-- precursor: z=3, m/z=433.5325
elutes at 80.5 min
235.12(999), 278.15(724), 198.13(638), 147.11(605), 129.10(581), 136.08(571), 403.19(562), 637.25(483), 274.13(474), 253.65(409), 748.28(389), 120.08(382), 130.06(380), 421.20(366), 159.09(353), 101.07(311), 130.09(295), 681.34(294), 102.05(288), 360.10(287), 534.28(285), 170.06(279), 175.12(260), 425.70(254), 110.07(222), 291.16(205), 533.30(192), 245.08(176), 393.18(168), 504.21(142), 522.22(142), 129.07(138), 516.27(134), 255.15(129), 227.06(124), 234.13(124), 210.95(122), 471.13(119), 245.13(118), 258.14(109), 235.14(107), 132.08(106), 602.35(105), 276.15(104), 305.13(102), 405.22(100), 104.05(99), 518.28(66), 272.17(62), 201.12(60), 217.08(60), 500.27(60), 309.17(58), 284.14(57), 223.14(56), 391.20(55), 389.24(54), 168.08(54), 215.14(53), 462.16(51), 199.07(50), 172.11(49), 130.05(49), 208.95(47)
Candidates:
- HPWLQDEDMK	99%
Formula: C57H83N15O18S | Theoretical neutral mass: 1297.5761 Da | Share of listed intensity explained: 54% | From protein: Serine/threonine-protein kinase Chk2 (CHEK2, O96017) | Location: 483-492 | Protein's organism: Homo sapiens | Neutral mass: 1297.576 Da
Assigned peaks: Imm-Q at 101.07, Imm-E at 102.05, Imm-M at 104.05, Imm-H at 110.07, y1-H2O+ at 129.10, y1-NH3+ at 130.09, y1+ at 147.11, Imm-W at 159.09, int. DE-CO at 217.08, int. DE-H2O at 227.06, b2+ at 235.12, int. DE at 245.08, y2+ at 278.15, int. PW at 284.14, int. DED at 360.10, y3+ at 393.18, b3-H2O+ at 403.19, b3+ at 421.20, y4-H2O+ at 504.21, b4-H2O+ at 516.27, y4+ at 522.22, b4+ at 534.28, y5+ at 637.25, y6-NH3+ at 748.28

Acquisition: Organism(s): Homo sapiens. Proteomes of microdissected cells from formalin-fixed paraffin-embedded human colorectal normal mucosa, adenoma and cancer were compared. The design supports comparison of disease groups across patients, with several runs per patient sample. Conditions of this sample: material: colorectal tissue, microdissected cells (FFPE); clinical group: cancer. Proteolytic enzyme: trypsin. How were the ions fragmented? By HCD.